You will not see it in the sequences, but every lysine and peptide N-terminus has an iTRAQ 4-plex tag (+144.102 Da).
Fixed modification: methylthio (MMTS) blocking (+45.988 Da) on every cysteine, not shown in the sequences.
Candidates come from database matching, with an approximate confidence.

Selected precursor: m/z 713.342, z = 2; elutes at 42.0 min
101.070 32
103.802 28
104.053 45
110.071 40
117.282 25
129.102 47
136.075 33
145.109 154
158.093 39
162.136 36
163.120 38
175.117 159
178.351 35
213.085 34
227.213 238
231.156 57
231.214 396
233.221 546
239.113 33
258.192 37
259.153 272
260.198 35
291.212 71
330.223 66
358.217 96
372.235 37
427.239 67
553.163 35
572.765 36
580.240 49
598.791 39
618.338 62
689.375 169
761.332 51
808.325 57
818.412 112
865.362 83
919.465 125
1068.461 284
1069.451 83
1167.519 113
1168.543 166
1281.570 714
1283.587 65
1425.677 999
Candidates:
#1 NVCTEAGMAAIR	near certain, 99%
Mods: only the fixed ones
Formula: C54[13C]3H100N17[15N]O18S3
Calculated monoisotopic mass: 1424.6696 Da
Explained intensity: 48%
Cleavages seen: 8 of 11
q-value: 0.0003
Neutral mass: 1424.669 Da
Order not shown by the fragments: M8-I11
Labelled peaks: y1 (175.117); y6 (618.338); y7 (689.375); y8 (818.412); y9 (919.465); y10 (1068.461); y11 (1167.519); b1 (259.153); b2 (358.217); b7 (865.362); y1-NH3 (158.093); a1 (231.156); a2 (330.223); p (1425.677); M immonium (104.053); intact tag (145.109)

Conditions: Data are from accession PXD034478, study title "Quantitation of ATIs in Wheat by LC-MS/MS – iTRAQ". Species listed for the study: Triticum aestivum and Triticum turgidum subsp. durum. Flour extracted with 50% 1-propanol/Tris/DTT (total extractable protein), acetone precipitation, trypsin digestion, iTRAQ 4-plex labelling, high-pH RP fractionation into 12 fractions, nanoLC on PepMap C18 with Q Exactive HF DDA. The sample: material: wholemeal flour (grain); extract: total extractable protein (50% 1-propanol, Tris-HCl, DTT), tryptic peptides; itraq mix: control cultivar (114, 116) and ATI-silenced line (115, 117). The proteins had been digested by trypsin. Acquisition instrument: Q Exactive HF.